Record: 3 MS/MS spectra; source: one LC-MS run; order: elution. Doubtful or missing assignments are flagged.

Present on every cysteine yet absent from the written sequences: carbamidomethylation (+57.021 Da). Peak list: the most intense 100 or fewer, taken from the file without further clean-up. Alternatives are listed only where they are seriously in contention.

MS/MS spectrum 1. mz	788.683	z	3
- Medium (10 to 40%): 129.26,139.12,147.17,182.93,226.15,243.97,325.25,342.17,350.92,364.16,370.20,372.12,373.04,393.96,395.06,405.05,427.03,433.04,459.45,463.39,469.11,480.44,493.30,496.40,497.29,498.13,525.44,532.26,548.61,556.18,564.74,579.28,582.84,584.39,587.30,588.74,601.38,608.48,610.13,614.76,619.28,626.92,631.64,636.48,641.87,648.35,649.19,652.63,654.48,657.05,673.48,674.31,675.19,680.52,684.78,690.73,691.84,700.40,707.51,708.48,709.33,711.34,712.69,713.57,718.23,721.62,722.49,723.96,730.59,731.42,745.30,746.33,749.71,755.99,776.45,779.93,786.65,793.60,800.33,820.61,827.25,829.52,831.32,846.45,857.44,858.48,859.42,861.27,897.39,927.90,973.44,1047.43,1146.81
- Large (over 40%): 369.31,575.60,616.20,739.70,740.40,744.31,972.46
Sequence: RTAGDDGALDQTENT(ph)SIS(ph)PKK
Probability: 0.25
Runners-up: RTAGDDGALDQTENTS(ph)IS(ph)PKK (0.25); RTAGDDGALDQTENT(ph)S(ph)ISPKK (0.20); RTAGDDGALDQT(ph)ENTSIS(ph)PKK (0.15)
The site of the modification is ambiguous.
Peak annotations for the first candidate: 147.17 y_1 | 601.38 b_12++ | 616.20 b_6 | 744.31 b_8 | 745.30 b_8 iso1 | 846.45 y_14++ | 857.44 b_9 | 972.46 b_10 | 973.44 b_10 iso1

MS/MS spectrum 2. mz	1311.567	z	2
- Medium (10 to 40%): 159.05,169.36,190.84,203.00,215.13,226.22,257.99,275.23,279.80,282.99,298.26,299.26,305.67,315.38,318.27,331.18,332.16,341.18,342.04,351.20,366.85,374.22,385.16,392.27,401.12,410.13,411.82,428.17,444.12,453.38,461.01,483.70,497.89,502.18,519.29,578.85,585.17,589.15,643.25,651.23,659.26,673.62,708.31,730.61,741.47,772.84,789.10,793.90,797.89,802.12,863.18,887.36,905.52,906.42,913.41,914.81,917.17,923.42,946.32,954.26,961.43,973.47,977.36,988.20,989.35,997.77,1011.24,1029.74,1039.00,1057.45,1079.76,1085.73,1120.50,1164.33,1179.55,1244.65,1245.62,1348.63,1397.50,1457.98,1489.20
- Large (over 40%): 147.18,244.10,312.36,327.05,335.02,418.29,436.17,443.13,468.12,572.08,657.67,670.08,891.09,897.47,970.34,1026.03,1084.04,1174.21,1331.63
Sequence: NEAQESS(ph)PSLPASSSSSTSASASASSK
Probability: 0.35
Runners-up: NEAQESSPSLPASSSSSTSASASAS(ph)SK (0.15); NEAQESSPSLPASSSSSTSASASASS(ph)K (0.10); NEAQESSPSLPASSSSSTSASAS(ph)ASSK (0.10)
The site of the modification is ambiguous.
Peak annotations for the first candidate: 147.18 y_1 | 226.22 b_2-H2O | 244.10 b_2 | 298.26 b_3-NH3 | 315.38 b_3 | 374.22 y_4-H2O | 392.27 y_4 | 443.13 b_4 | 572.08 b_5 | 659.26 b_6 | 708.31 y_8 | 906.42 b_8-NH3 | 923.42 b_8 | 1026.03 y_22++ | 1244.65 y_14 | 1245.62 y_14 iso1 | 1331.63 y_15

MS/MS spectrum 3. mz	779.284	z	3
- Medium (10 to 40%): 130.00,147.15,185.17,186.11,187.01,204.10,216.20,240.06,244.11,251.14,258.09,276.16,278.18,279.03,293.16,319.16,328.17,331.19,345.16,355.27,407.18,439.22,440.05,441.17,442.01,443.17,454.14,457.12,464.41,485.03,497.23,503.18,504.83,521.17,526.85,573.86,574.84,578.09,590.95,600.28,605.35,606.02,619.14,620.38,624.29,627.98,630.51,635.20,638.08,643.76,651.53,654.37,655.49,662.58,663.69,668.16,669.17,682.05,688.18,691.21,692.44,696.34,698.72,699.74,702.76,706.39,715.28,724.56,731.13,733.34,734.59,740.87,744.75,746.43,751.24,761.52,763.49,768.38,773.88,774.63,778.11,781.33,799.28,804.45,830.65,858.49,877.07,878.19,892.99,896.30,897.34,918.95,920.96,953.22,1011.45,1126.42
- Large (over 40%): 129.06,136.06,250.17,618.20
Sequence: NYYNNVETNDDDYDS(ph)DDGK
Probability: 0.90
Runners-up: NYYNNVET(ph)NDDDYDSDDGK (0.05)
The site of the modification is ambiguous.
Peak annotations for the first candidate: 129.06 y_1-H2O | 136.06 Imm-Y | 147.15 y_1 | 186.11 y_2-H2O | 204.10 y_2 | 250.17 a_2 | 319.16 y_3 | 441.17 b_3 | 503.18 y_5-H3PO4 | 618.20 y_6-H3PO4 | 619.14 y_6-H3PO4 iso1 | 669.17 b_5 | 768.38 b_6 | 781.33 y_7-H3PO4 | 896.30 y_8-H3PO4 | 1126.42 y_10-H3PO4

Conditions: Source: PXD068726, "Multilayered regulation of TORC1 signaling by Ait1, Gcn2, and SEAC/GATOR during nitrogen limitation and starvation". The specimen is from Saccharomyces cerevisiae. Proteins reduced/alkylated (TCEP, iodoacetamide), digested with LysC then trypsin, C18 desalted, phosphopeptides enriched with Ti(IV)-IMAC (flow-through kept for total protein); label-free LC-MS/MS on Orbitrap Fusion Lumos. Digestion enzyme: trypsin. Data acquired on Orbitrap Fusion Lumos. MS2 resolution: low (0.5 m/z tolerance).